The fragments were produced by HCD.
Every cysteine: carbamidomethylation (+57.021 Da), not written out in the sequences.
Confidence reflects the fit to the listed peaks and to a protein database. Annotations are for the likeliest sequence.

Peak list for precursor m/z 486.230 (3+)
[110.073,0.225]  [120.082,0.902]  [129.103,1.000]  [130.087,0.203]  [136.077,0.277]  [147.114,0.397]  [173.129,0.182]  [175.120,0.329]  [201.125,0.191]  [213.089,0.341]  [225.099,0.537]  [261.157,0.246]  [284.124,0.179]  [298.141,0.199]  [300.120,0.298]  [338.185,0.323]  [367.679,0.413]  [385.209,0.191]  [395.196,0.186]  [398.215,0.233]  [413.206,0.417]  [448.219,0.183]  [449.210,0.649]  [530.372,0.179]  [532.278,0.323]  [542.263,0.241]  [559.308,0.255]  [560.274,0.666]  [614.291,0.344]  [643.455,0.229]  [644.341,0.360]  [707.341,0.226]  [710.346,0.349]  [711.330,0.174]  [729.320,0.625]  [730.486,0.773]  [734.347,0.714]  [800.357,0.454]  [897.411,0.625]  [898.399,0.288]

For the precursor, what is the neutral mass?
Evaluating 3 × (m/z − 1.00728) gives 1455.668 Da.

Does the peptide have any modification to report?
None to report.

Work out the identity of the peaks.
y1 +K 147.114
y2 +N 261.157
y3 +H 398.215
y5 +SE 614.291
y6 +D 729.320
y7 +A 800.357
y8 +P 897.411
y8++ 449.210
b2 +PD 213.089
b3 +S 300.120
b4 +L 413.206
b5 +F 560.274
y1-H2O 129.103
y1-NH3 130.087
b4-H2O 395.196
b5-H2O 542.263
a4 385.209
a5 532.278
internal SL-CO 173.129
internal SL 201.125
internal PAD 284.124
H immonium 110.073
F immonium 120.082

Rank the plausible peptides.
PDSLFPADSEHNK
Reliability: almost certain

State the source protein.
Mitogen-activated protein kinase 10 (MAPK10, P53779), residues 314 to 326.